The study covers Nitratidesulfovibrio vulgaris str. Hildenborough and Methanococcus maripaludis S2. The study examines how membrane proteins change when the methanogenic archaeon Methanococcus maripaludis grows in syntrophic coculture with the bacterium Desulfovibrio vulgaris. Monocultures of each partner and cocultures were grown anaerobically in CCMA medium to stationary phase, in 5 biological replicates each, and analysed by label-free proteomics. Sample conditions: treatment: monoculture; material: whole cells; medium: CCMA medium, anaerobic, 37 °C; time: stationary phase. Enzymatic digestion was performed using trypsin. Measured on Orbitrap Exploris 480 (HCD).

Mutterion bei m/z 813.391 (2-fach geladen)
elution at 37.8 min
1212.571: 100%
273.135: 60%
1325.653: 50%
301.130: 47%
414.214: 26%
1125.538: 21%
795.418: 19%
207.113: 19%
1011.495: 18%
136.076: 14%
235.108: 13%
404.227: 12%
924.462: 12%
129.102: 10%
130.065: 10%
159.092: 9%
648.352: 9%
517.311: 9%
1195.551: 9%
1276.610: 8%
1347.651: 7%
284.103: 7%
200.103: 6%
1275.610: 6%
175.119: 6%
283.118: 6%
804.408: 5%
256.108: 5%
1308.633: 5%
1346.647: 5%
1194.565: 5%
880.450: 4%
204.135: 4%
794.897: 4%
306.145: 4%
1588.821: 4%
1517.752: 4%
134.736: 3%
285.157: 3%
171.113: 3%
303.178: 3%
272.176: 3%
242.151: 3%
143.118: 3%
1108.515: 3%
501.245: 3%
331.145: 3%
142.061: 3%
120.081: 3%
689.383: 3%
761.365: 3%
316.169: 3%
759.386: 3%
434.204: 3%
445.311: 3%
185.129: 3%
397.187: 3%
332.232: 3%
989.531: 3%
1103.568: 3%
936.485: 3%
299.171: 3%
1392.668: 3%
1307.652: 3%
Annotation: 175.12: y1 +R; 303.18: y2 +Q; 404.23: y3 +T; 517.31: y4 +L; 648.35: y5 +M; 795.42: y6 +F; 924.46: y7 +E; 1011.50: y8 +S; 1125.54: y9 +N; 1212.57: y10 +S; 1325.65: y11 +I; 301.13: b2 +NW; 414.21: b3 +I; 501.25: b4 +S; 1108.52: y9-NH3; 1194.57: y10-H2O; 1195.55: y10-NH3; 1307.65: y11-H2O; 1308.63: y11-NH3; 283.12: b2-H2O; 284.10: b2-NH3; 397.19: b3-NH3; 273.14: a2; 120.08: imm. F; 159.09: imm. W
Putative peptide: NWISNSEFMLTQR
Assignment confidence: secure
PTMs: none; Chemical formula: C71H108N20O22S; Calculated mass: 1624.7668 Da; Explained intensity: 70%; Bond coverage: 11 of 12; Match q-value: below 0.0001; Source protein: CBS domain-containing protein (MMP1359, Q6LXJ1); Residues: 359-371; Neutral mass: 1624.767 Da
Further peaks fit a co-eluting peptide: AYAQMIAVAGLAGDDALDEDLKGK, charge 3, m/z 812.41; its peaks: 204.14: y2; 235.11: b2; 306.15: b3; 332.23: y3; 434.20: b4; 445.31: y4; 689.38: y6; 804.41: y7; 1275.61: y12; 1346.65: y13